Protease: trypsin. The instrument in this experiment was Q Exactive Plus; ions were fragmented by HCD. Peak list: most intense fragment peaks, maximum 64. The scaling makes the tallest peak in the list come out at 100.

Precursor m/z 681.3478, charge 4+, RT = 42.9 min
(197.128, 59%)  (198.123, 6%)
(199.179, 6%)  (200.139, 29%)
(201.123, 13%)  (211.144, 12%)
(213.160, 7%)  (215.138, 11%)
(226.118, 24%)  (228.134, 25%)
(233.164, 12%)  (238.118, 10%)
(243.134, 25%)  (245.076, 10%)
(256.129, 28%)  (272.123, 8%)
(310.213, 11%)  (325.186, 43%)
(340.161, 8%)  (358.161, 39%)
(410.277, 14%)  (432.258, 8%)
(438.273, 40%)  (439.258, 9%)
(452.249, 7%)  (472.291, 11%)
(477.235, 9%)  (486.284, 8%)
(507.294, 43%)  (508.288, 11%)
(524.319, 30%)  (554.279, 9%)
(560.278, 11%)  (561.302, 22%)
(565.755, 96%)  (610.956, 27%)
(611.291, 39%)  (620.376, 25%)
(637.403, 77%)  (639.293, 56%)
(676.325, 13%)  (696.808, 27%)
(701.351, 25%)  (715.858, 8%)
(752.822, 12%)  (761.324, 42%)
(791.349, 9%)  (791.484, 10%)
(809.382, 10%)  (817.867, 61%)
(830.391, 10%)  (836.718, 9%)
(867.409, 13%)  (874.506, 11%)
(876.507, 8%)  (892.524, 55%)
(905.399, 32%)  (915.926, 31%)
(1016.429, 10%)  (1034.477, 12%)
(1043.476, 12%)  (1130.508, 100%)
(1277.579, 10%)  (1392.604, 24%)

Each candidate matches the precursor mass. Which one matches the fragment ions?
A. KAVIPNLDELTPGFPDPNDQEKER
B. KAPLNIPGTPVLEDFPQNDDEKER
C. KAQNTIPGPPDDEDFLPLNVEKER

B, KAPLNIPGTPVLEDFPQNDDEKER. Matches among the b and y ions: 5 for A, 24 for B and 3 for C.

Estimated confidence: firm
What each peak is: 197.128 (b(4)-17^2+), 200.139 (b(2)), 211.144 (PL internal), 213.160 (VL internal), 215.138 (LE-28 internal), 226.118 (y(5)^3+), 228.134 (LN internal), 238.118 (PGT-18 internal), 243.134 (LE internal), 245.076 (ED internal), 256.129 (PGT internal), 310.213 (PVL internal), 325.186 (PLN internal), 340.161 (PQN internal), 358.161 (LED internal), 410.277 (b(4)), 432.258 (y(3)), 438.273 (PLNI internal), 439.258 (PVLE internal), 452.249 (PGTPV internal), 486.284 (b(10)-18^2+), 507.294 (b(5)-17), 524.319 (b(5)), 554.279 (PVLED internal), 561.302 (y(4)), 565.755 (y(9)^2+), 610.956 (y(15)^3+), 611.291 (y(15)^3+ isotope), 620.376 (b(6)-17), 637.403 (b(6)), 639.293 (y(10)^2+), 676.325 (y(5)), 696.808 (y(11)^2+), 701.351 (PVLEDF internal), 752.822 (y(12)-17^2+), 761.324 (y(12)^2+), 791.349 (y(6)), 791.484 (b(8)), 817.867 (y(13)^2+), 867.409 (y(14)^2+), 874.506 (b(9)-18), 892.524 (b(9)), 905.399 (y(7)), 915.926 (y(15)^2+), 1016.429 (y(8)-17), 1034.477 (y(18)-18^2+), 1043.476 (y(18)^2+), 1130.508 (y(9)), 1277.579 (y(10)), 1392.604 (y(11))